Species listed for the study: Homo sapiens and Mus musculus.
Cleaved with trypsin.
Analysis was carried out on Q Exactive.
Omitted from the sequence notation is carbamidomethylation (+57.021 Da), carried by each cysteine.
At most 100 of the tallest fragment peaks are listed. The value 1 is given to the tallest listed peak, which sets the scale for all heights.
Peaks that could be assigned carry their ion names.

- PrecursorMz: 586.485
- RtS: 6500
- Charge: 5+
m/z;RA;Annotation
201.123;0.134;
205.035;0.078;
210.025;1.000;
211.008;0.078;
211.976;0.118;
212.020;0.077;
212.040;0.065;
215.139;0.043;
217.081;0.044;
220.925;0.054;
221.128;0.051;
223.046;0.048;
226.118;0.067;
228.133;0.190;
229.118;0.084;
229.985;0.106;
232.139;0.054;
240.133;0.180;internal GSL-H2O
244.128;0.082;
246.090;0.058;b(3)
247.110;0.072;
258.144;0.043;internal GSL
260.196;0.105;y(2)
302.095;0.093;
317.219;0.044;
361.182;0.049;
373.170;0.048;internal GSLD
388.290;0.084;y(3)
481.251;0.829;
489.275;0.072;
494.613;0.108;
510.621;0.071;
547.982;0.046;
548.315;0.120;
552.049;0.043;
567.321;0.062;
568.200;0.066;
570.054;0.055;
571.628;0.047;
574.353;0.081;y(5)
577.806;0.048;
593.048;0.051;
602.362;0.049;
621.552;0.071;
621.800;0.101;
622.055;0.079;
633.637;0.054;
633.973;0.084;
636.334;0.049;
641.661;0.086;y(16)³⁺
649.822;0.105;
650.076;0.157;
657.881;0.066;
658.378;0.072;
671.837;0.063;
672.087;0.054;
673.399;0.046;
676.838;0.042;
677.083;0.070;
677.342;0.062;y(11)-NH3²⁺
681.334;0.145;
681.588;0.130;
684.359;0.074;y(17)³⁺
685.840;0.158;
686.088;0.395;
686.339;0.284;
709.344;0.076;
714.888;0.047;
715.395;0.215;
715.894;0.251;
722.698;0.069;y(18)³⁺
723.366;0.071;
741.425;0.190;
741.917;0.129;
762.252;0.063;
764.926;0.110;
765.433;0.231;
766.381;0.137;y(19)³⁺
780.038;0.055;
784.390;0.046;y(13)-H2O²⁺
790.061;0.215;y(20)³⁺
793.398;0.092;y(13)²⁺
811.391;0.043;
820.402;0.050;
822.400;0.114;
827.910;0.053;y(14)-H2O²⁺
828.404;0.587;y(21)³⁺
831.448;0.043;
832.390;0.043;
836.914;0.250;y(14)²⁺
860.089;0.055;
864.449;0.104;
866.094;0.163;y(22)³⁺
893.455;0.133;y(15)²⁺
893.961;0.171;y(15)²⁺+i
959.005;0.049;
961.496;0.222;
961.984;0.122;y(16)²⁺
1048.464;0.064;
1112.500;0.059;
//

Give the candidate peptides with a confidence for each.
GMGSLDAMDKHLSSQNRYFSEADKIK
Confidence in the match: firm, 99%

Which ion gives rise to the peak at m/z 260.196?
The ion at m/z 260.196 is y(2), corresponding to the last 2 residues (IK), charge 1+.

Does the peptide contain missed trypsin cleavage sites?
3 missed, following K10, R17 and K24.

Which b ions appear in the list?
b3.